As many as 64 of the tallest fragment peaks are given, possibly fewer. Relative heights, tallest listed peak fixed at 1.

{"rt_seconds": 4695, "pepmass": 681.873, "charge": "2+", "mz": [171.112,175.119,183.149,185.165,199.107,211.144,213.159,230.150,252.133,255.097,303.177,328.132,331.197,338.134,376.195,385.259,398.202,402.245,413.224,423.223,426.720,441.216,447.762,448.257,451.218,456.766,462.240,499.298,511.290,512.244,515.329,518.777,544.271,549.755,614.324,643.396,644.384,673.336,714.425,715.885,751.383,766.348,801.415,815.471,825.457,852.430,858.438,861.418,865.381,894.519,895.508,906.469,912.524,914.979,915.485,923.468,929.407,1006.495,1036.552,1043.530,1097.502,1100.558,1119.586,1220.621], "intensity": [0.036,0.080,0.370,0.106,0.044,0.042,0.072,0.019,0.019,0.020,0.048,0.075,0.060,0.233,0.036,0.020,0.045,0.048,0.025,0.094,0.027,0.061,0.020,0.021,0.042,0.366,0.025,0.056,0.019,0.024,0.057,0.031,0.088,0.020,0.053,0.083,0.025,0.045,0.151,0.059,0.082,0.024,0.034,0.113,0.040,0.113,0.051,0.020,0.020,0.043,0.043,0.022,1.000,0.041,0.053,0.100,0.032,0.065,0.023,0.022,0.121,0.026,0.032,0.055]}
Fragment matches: internal-PT-CO = 171.112, y1+ = 175.119, internal-PI-CO = 183.149, internal-LV-CO = 185.165, internal-PT = 199.107, internal-PI = 211.144, internal-LV = 213.159, y2+ = 303.177, b3+ = 338.134, internal-PTAQ = 398.202, y3+ = 402.245, a4+ = 423.223, y8-H2O++ = 447.762, y8-NH3++ = 448.257, b4+ = 451.218, y8++ = 456.766, internal-PTAQL = 511.290, y4+ = 515.329, y6+ = 714.425, y7+ = 815.471, y8-H2O+ = 894.519, y8+ = 912.524, b10-NH3+ = 1043.530
Top candidate: [-17.0265]-QEPIPTAQLVQR
Certainty: 0.99
Not ruled out: none
Modified residues: cyclisation to pyroglutamate on the N-terminus
Cleavages seen: 8 of 11
Protein: Proteasome subunit alpha type-2 (PSMA2, P25787)
Location: 102-113
Organism: Homo sapiens
Precursor neutral mass: 1361.731 Da
Order taken from the database: Q1-P3, A7-Q8

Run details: The sample was taken from Homo sapiens. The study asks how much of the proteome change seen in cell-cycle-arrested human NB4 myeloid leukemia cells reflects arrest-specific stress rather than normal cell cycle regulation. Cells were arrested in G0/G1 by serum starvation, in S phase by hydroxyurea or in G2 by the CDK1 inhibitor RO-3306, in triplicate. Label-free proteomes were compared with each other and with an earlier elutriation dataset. Recorded for this sample: strain: NB4; material: cells; medium: RPMI-1640; method: label-free nanoLC-MS/MS, Q Exactive, Top10 HCD. Fragmentation | HCD.